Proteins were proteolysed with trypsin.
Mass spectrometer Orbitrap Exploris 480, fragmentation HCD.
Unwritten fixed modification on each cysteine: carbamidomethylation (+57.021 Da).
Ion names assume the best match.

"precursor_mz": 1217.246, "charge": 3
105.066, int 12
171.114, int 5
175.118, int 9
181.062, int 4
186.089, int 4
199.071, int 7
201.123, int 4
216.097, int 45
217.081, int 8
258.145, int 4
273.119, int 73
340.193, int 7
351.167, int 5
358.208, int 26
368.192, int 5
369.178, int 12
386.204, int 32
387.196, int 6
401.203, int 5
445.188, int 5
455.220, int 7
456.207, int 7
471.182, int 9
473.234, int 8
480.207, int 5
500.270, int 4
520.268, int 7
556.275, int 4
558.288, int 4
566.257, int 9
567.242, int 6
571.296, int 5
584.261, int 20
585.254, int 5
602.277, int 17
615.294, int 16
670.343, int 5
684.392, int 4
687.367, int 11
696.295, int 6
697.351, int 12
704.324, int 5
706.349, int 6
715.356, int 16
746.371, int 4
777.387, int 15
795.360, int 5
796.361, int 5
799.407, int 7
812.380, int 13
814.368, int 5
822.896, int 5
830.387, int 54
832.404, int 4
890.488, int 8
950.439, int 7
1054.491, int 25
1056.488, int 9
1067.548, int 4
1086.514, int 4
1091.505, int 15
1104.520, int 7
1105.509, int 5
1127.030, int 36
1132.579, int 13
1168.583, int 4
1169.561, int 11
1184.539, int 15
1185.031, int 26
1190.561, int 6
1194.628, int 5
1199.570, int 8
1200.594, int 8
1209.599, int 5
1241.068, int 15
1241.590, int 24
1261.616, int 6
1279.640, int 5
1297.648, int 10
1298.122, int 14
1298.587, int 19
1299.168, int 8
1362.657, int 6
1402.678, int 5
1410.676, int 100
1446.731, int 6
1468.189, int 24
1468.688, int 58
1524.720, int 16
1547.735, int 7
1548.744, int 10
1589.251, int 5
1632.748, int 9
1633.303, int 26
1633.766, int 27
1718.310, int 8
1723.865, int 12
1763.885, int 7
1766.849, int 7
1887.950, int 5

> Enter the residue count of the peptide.
A total of 33 residues.

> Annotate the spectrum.
175.12 [y_1 +R]; 1054.49 [y_9]; 585.25 [y_10^2 +D]; 1298.59 [y_11 +E]; 1091.51 [y_19^2]; 1127.03 [y_20^2 +A]; 1184.54 [y_21^2 +D]; 1241.07 [y_22^2 +I]; 1297.65 [y_23^2 +L]; 1410.68 [y_25^2 +PE]; 1468.19 [y_26^2 +D]; 1524.72 [y_27^2 +L]; 1589.25 [y_28^2 +E]; 1632.75 [y_29^2 +S]; 216.10 [b_2 +SQ]; 273.12 [b_3 +G]; 386.20 [b_4 +L]; 473.23 [b_5 +S]; 602.28 [b_6 +E]; 715.36 [b_7 +L]; 830.39 [b_8 +D]; 1056.49 [b_10 +PE]; 1169.56 [b_11 +L]; 1468.69 [b_14 +IDA]; 1362.66 [b_26^2]; 199.07 [b_2-NH3]; 368.19 [b_4-H2O]; 369.18 [b_4-NH3]; 455.22 [b_5-H2O]; 456.21 [b_5-NH3]; 584.26 [b_6-H2O]; 697.35 [b_7-H2O]; 812.38 [b_8-H2O]; 1547.74 [b_15-H2O]; 1548.74 [b_15-NH3]; 358.21 [a_4]; 687.37 [a_7]; 171.11 [internal-GL]; 186.09 [internal-QG]; 201.12 [internal-LS]; 217.08 [internal-SE]; 258.15 [internal-GLS]; 1185.03 [y_21^2 iso1]

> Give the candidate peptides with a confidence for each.
SQGLSELDPELIDAPSVTDRLDEDGAQFEEFAR (99%)

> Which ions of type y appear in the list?
y1, y9, y10, y11, y19, y20, y21, y22, y23, y25, y26, y27, y28 and y29.

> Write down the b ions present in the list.
b2, b3, b4, b5, b6, b7, b8, b10, b11, b14 and b26.